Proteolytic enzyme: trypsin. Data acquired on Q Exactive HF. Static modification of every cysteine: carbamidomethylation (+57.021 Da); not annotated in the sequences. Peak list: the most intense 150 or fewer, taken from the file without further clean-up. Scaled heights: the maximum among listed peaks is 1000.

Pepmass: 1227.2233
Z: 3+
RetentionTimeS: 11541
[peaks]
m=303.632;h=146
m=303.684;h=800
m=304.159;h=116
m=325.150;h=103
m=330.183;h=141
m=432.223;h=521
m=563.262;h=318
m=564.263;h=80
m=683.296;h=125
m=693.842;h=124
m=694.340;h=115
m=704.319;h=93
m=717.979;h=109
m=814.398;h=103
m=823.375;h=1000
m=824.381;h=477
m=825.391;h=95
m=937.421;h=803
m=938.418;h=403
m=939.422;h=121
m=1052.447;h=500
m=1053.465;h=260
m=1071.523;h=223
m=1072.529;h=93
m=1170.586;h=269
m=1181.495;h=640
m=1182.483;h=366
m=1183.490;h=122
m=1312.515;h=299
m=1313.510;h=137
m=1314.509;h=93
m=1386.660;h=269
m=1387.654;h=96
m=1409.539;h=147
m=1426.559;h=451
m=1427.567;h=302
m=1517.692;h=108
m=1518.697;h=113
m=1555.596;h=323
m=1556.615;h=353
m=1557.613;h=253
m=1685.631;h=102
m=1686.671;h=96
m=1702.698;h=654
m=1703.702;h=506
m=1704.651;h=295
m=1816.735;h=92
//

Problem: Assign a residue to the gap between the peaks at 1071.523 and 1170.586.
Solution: They sit 99.063 apart, and that matches valine (V) (residue mass 99.068).

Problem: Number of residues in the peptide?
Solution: A total of 31 residues.

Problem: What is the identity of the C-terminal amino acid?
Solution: Arginine (R).

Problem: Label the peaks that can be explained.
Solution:
304.159	y2
325.150	b3-H2O
432.223	y3
563.262	y4
564.263	y4 13C
683.296	b7-H2O
693.842	b13++
694.340	b13++ 13C
814.398	b8
823.375	y6
824.381	y6 13C
825.391	y6 13C2
937.421	y7
938.418	y7 13C
939.422	y7 13C2
1052.447	y8
1071.523	b10
1072.529	b10 13C
1170.586	b11
1181.495	y9
1312.515	y10
1313.510	y10 13C
1314.509	y10 13C2
1386.660	b13
1387.654	b13 13C
1409.539	y11-NH3
1426.559	y11
1427.567	y11 13C
1517.692	b14
1518.697	b14 13C
1555.596	y12
1685.631	y13-NH3
1702.698	y13
1703.702	y13 13C

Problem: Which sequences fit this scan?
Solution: EVNAESALKEVTDMFVTLFENMEDNPYMQER (confidence 0.99)

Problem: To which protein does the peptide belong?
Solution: Phosphoenolpyruvate-protein phosphotransferase (ptsI, P45595), residues 98 to 128.

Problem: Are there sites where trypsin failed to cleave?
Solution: 1 skipped, after K9.